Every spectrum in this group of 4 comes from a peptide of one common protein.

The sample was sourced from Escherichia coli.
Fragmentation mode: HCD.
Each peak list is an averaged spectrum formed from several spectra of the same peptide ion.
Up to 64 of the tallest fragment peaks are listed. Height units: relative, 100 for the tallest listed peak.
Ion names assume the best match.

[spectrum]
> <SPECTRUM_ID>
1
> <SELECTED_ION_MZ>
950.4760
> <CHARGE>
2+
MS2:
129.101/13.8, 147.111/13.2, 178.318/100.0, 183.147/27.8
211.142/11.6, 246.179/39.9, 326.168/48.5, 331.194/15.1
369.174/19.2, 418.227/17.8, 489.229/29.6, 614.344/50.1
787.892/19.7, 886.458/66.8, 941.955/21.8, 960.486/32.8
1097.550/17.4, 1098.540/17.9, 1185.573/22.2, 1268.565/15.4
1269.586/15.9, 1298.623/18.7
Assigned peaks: 147.11 y1 +K; 246.18 y2 +V; 418.23 y4 +GD; 614.34 y6 +PV; 960.49 y10; 1097.55 y11 +H; 1298.62 y13 +NS; 787.89 y15^2 +YL; 211.14 b2 +PI; 326.17 b3 +D; 489.23 b4 +Y; 129.10 y1-H2O; 886.46 y9-NH3; 1268.57 b12-H2O; 183.15 a2; 941.96 prec-NH3^2; 369.17 internal-PVGD; 1098.54 y11 iso1; 1269.59 b12-H2O iso1
Likeliest peptide: PIDYLNSHGTSTPVGDVK - firm, 99%

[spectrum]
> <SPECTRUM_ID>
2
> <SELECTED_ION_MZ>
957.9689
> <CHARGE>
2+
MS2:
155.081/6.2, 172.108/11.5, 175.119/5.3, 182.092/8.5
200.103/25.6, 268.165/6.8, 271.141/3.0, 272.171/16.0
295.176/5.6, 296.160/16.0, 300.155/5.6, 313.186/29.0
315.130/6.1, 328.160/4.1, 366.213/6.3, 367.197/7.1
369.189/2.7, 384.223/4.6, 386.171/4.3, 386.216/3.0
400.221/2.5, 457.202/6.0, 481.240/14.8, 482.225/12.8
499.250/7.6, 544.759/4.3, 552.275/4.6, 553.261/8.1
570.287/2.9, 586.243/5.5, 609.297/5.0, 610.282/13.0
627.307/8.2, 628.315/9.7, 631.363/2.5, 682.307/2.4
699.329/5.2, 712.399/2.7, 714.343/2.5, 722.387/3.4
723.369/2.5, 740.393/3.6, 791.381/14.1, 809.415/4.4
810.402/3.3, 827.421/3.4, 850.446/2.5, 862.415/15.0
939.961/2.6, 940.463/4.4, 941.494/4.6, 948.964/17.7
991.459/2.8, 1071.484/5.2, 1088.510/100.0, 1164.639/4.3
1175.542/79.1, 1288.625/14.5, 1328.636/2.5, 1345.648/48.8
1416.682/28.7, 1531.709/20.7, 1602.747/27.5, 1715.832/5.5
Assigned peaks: 175.12 y1 +R; 272.17 y2 +P; 386.22 y3 +N; 628.32 y5 +QN; 791.38 y6 +Y; 862.42 y7 +A; 991.46 y8 +E; 1088.51 y9 +P; 544.76 y9^2; 1175.54 y10 +S; 1288.63 y11 +L; 1345.65 y12 +G; 1416.68 y13 +A; 1531.71 y14 +D; 1602.75 y15 +A; 1715.83 y16 +I; 200.10 b2 +QA; 313.19 b3 +I; 384.22 b4 +A; 499.25 b5 +D; 570.29 b6 +A; 627.31 b7 +G; 740.39 b8 +L; 827.42 b9 +S; 369.19 y3-NH3; 1071.48 y9-NH3; 182.09 b2-H2O; 295.18 b3-H2O; 296.16 b3-NH3; 366.21 b4-H2O; 367.20 b4-NH3; 481.24 b5-H2O; 482.23 b5-NH3; 552.28 b6-H2O; 553.26 b6-NH3; 609.30 b7-H2O; 610.28 b7-NH3; 722.39 b8-H2O; 723.37 b8-NH3; 809.42 b9-H2O; 810.40 b9-NH3; 172.11 a2; 712.40 a8; 948.96 prec-H2O^2; 300.16 internal-IAD; 315.13 internal-ADAG
Likeliest peptide: QAIADAGLSPEAYQNNPR - firm, 98%

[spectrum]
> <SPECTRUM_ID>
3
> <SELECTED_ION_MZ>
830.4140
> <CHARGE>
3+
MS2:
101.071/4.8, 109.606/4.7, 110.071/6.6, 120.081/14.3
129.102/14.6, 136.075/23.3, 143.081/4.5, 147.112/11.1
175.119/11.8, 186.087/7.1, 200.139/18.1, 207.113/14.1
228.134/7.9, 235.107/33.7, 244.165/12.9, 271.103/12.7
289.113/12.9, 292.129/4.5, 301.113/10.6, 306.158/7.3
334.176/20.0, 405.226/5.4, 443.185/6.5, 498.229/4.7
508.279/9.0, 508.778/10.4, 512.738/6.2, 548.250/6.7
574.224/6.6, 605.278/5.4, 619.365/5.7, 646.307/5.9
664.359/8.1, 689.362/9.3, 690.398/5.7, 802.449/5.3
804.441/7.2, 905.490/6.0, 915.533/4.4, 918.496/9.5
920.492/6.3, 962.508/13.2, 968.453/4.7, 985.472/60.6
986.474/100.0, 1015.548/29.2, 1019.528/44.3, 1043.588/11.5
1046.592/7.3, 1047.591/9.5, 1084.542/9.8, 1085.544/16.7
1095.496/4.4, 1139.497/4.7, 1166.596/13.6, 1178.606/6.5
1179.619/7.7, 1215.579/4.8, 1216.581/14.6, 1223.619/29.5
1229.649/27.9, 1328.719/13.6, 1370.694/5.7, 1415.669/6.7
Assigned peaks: 175.12 y1 +R; 306.16 y2 +M; 405.23 y3 +V; 619.37 y5 +TL; 690.40 y6 +A; 804.44 y7 +N; 905.49 y8 +T; 962.51 y9 +G; 1019.53 y10 +G; 1166.60 y11 +F; 1223.62 y12 +G; 1370.69 y13 +F; 986.47 b19^2; 271.10 internal-SNS-H2O; 289.11 internal-SNS; 292.13 internal-SFG; 120.08 F immonium
Likeliest peptide: RELTTVMSNSFGFGGTNATLVMR - firm, 99%

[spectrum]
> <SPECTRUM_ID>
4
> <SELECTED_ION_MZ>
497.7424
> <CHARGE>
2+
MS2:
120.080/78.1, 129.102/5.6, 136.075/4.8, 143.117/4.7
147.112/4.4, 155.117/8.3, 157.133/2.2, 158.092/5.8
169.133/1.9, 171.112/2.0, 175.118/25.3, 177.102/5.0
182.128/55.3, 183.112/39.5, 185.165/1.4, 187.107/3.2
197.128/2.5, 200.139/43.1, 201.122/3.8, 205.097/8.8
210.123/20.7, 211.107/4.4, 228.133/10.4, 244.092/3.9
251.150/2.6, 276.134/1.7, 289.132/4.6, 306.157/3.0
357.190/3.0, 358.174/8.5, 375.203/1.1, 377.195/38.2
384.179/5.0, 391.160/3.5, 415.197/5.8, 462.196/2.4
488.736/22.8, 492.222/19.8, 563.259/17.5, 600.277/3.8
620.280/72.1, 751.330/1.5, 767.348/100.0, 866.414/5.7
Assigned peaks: 175.12 y1 +R; 306.16 y2 +M; 377.20 y3 +A; 492.22 y4 +D; 563.26 y5 +A; 620.28 y6 +G; 767.35 y7 +F; 384.18 y7^2; 866.41 y8 +V; 228.13 b2 +QV; 375.20 b3 +F; 158.09 y1-NH3; 289.13 y2-NH3; 210.12 b2-H2O; 211.11 b2-NH3; 357.19 b3-H2O; 358.17 b3-NH3; 415.20 b4-NH3; 600.28 b6-H2O; 200.14 a2; 488.74 prec-H2O^2; 177.10 internal-FG-CO; 205.10 internal-FG; 244.09 internal-GAD; 276.13 internal-FGA; 391.16 internal-FGAD; 120.08 F immonium
Likeliest peptide: QVFGADAMR - firm, 99%

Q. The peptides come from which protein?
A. 3-oxoacyl-[acyl-carrier-protein] synthase 1 (fabB, P0A953).

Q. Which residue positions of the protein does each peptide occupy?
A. QAIADAGLSPEAYQNNPR (81-98), QVFGADAMR (113-121), PIDYLNSHGTSTPVGDVK (291-308), RELTTVMSNSFGFGGTNATLVMR (380-402).

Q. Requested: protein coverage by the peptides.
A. Together they cover 68 out of 406 residues (17%).